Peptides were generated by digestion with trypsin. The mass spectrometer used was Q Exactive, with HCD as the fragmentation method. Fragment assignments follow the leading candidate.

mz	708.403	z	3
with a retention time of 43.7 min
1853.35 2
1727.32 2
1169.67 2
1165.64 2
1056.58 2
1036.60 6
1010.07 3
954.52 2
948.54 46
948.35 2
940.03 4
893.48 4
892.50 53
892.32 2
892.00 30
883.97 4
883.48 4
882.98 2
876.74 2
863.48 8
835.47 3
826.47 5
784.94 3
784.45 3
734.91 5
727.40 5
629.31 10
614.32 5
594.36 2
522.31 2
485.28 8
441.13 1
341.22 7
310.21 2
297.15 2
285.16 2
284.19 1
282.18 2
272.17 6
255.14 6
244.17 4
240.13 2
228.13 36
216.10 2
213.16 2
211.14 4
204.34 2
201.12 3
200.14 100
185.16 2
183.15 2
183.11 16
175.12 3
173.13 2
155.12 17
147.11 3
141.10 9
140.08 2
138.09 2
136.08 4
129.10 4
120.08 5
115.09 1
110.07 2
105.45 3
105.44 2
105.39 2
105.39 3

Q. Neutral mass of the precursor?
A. First m/z − 1.00728, then × 3: 2122.187 Da.

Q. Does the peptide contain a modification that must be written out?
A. No, none.

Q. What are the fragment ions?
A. imm. F 120.08; y1 175.12; int(PI-CO) 183.15; int(IV-CO) 185.16; a2 200.14; int(PI) 211.14; int(IV) 213.16; int(GGT) 216.10; b2 228.13; y2-NH3 255.14; y2 272.17; int(ILG) 284.19; int(PIV) 310.21; b3 341.22; y5 614.32; y6 727.40; y12^2 734.91; y13^2 784.45; y13^2 13C 784.94; y7 826.47; y15^2 863.48; y16-H2O^2 882.98; y16-NH3^2 883.48; y16^2 892.00; y16^2 13C 892.50; y17-NH3^2 940.03; y17^2 948.54; y9 1036.60; y10 1165.64

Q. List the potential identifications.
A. NILGGTVFREPIVIDNIPR
Certainty: 99%
Next best: none found

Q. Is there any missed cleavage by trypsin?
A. Yes: after R9 (1 in all).

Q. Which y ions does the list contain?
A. y1, y2, y5, y6, y7, y9, y10, y12, y13, y15, y16 and y17.

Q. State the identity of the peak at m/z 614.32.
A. The peak at m/z 614.32 is assigned to y5, which represents the last 5 residues (DNIPR), charge 1+.

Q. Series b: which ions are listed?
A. b2 and b3.